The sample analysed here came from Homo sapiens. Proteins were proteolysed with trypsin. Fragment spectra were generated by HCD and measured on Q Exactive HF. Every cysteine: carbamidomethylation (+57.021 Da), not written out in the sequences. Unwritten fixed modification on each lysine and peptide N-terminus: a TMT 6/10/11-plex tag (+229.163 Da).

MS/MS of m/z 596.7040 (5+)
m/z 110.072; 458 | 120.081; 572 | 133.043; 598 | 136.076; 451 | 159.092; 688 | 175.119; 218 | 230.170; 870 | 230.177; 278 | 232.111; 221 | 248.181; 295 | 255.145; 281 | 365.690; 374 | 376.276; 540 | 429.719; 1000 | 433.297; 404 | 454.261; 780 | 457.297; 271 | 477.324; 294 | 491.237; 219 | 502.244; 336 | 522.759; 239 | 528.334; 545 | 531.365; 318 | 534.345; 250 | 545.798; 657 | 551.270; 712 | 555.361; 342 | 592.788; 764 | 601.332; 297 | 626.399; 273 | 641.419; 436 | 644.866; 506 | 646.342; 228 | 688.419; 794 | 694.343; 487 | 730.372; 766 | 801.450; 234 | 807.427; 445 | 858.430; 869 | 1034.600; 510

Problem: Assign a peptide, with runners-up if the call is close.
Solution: SHFEQWGTLTDCVVMRDPNTK
Estimated probability: 0.99

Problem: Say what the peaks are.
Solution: 376.276 y1, 477.324 y2, 688.419 y4, 545.798 y7(2+), 644.866 y9(2+), 454.261 b2, 601.332 b3, 730.372 b4, 365.690 b4(2+), 858.430 b5, 429.719 b5(2+), 522.759 b6(2+), 551.270 b7(2+), 592.788 b8-H2O(2+), 502.244 int(VMRD), 110.072 immonium H, 120.081 immonium F, 133.043 immonium C(cam), 159.092 immonium W, 230.170 tag ion

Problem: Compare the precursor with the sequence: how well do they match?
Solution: With a calculated m/z of 596.7030, the error comes to +1.7 ppm.

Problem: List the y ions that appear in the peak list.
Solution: y1, y2, y4, y7 and y9.